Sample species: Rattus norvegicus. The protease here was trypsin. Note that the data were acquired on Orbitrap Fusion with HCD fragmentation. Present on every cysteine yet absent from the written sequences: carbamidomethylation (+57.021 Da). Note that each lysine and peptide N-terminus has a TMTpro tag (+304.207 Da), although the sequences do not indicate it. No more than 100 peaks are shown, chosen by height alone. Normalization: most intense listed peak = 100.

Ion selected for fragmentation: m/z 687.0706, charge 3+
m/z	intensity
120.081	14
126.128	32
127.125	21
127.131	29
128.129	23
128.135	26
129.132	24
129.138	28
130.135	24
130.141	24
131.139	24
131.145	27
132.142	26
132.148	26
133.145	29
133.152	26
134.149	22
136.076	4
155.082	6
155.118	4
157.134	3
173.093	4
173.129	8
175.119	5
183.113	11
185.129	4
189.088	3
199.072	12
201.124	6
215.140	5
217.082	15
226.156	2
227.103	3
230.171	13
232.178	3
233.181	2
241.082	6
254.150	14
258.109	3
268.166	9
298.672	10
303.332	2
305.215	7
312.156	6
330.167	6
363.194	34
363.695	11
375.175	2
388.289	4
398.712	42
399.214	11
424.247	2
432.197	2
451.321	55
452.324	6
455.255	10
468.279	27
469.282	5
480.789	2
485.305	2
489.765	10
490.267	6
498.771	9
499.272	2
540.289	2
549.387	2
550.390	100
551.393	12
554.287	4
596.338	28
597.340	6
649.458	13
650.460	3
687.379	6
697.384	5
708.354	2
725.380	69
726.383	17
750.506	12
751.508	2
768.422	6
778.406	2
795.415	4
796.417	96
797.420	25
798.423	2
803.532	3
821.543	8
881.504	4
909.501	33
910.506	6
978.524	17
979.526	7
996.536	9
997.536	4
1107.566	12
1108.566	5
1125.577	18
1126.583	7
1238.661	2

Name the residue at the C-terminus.
Lysine (K)

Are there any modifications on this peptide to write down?
Negative.

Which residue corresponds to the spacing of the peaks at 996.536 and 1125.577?
Gap 129.041: glutamate (E), residue mass 129.043.

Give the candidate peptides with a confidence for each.
YQEALSELATVVK
Conf.: 99%

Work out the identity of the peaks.
reporter ion = 126.128; reporter ion = 127.125; reporter ion = 127.131; reporter ion = 128.129; reporter ion = 128.135; reporter ion = 129.132; reporter ion = 129.138; reporter ion = 130.135; reporter ion = 130.141; reporter ion = 131.139; reporter ion = 131.145; reporter ion = 132.142; reporter ion = 132.148; reporter ion = 133.145; reporter ion = 133.152; reporter ion = 134.149; imm(Y) = 136.076; int(AT-H2O) = 155.082; int(AL-CO) = 157.134; int(AT) = 173.093; int(LS-CO) = 173.129; int(LS-H2O) = 183.113; int(AL) = 185.129; int(SE-CO) = 189.088; int(SE-H2O) = 199.072; int(LS) = 201.124; int(SE) = 217.082; int(QE) = 258.109; whole tag = 305.215; int(LSE-H2O) = 312.156; int(LSE) = 330.167; y1+ = 451.321; y1+ iso1 = 452.324; b1+ = 468.279; b1+ iso1 = 469.282; y2+ = 550.390; y2+ iso1 = 551.393; b2+ = 596.338; b2+ iso1 = 597.340; y3+ = 649.458; y3+ iso1 = 650.460; a3+ = 697.384; b3-NH3+ = 708.354; b3+ = 725.380; b3+ iso1 = 726.383; y4+ = 750.506; y4+ iso1 = 751.508; a4+ = 768.422; b4-H2O+ = 778.406; b4+ = 796.417; b4+ iso1 = 797.420; b4+ iso2 = 798.423; y5-H2O+ = 803.532; y5+ = 821.543; a5+ = 881.504; b5+ = 909.501; b5+ iso1 = 910.506; b6-H2O+ = 978.524; b6-H2O+ iso1 = 979.526; b6+ = 996.536; b6+ iso1 = 997.536; b7-H2O+ = 1107.566; b7-H2O+ iso1 = 1108.566; b7+ = 1125.577; b7+ iso1 = 1126.583; b8+ = 1238.661

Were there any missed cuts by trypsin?
There are none.

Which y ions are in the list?
y1, y2, y3, y4 and y5.